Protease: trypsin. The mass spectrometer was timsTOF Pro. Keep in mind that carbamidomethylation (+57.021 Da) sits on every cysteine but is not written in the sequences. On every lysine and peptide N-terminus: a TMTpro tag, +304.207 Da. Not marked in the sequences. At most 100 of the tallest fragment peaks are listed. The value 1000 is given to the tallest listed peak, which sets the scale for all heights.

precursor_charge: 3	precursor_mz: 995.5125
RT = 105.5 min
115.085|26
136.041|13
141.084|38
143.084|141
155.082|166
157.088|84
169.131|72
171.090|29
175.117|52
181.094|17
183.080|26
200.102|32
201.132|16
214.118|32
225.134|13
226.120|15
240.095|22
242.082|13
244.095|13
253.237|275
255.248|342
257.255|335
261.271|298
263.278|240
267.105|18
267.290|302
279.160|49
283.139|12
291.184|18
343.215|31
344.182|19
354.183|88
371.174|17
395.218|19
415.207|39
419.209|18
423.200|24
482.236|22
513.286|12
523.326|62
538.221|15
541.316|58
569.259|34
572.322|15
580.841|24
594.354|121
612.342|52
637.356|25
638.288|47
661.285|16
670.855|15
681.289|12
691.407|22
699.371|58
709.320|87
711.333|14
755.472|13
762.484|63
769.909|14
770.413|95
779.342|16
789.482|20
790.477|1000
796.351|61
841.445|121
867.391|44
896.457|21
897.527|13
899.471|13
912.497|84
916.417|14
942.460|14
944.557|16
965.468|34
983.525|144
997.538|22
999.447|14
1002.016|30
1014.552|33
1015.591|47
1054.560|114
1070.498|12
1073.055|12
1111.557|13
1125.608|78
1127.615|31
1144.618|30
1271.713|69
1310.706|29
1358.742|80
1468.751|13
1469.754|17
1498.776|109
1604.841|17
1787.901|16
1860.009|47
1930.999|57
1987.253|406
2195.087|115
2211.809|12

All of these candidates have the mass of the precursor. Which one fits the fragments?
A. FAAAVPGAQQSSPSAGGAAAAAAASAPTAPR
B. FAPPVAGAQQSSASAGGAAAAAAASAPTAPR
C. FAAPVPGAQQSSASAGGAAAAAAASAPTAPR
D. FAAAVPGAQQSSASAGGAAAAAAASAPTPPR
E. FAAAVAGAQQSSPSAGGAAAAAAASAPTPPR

Candidate C. The matched b and y ions number 16 for A, 19 for B, 23 for C, 3 for D and 3 for E.

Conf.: probable
Annotated peaks:
y1+	175.117
internal GAA	200.102
y4-NH3++	214.118
internal PGA	226.120
y3+	343.215
internal PGAQQ	482.236
b2+	523.326
y5+	541.316
b3+	594.354
y6+	612.342
b4+	691.407
y7+	699.371
a5+	762.484
y8+	770.413
b5+	790.477
y9+	841.445
y10+	912.497
b7+	944.557
y11+	983.525
b8+	1015.591
y12+	1054.560
y13+	1125.608
b10+	1271.713
y16+	1310.706
b11+	1358.742
y18+	1468.751
y18+ iso1	1469.754
b13-H2O+	1498.776
b19+	1930.999
y26+	2195.087